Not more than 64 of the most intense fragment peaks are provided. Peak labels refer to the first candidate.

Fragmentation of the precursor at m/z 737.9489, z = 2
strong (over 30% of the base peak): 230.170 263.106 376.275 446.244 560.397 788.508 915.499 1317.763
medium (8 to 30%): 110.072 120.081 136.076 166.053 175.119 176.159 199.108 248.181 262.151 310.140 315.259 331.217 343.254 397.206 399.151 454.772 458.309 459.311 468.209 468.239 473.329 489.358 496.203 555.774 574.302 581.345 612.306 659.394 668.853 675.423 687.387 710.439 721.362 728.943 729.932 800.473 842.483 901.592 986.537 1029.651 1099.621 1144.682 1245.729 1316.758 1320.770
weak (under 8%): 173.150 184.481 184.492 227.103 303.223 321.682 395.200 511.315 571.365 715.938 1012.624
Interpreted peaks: 376.275 y1 +K(tmt) | 489.358 y2 +L | 560.397 y3 +A | 675.423 y4 +D | 788.508 y5 +L | 901.592 y6 +I | 1029.651 y7 +Q | 1144.682 y8 +D | 331.217 b1 +(tmt)-T | 446.244 b2 +D | 574.302 b3 +Q | 687.387 b4 +I | 800.473 b5 +L | 915.499 b6 +D | 986.537 b7 +A | 1099.621 b8 +L | 1012.624 y7-17 | 303.223 a1 | 659.394 a4 | 728.943 precursor-18^2 | 230.170 tag ion
Proposed sequence: (tmt)-TDQILDALK(tmt)
Confidence in the match: high, 99%
PTMs: a TMT 6/10/11-plex tag on the N-terminus and a TMT 6/10/11-plex tag on K9
Formula: C60[13C]8H117N13[15N]2O20
Error: +1.6 ppm
Intensity explained: 51%
Backbone bonds with an ion: 8 of 8
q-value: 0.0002
Observed mass: 1473.883 Da
Residues whose order the peaks leave open: none

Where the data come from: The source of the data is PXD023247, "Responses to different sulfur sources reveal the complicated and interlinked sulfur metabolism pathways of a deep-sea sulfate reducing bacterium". Organism of origin: Oceanidesulfovibrio marinus. The peptides result from digestion with trypsin. Mass spectrometer Q Exactive Plus, fragmentation HCD.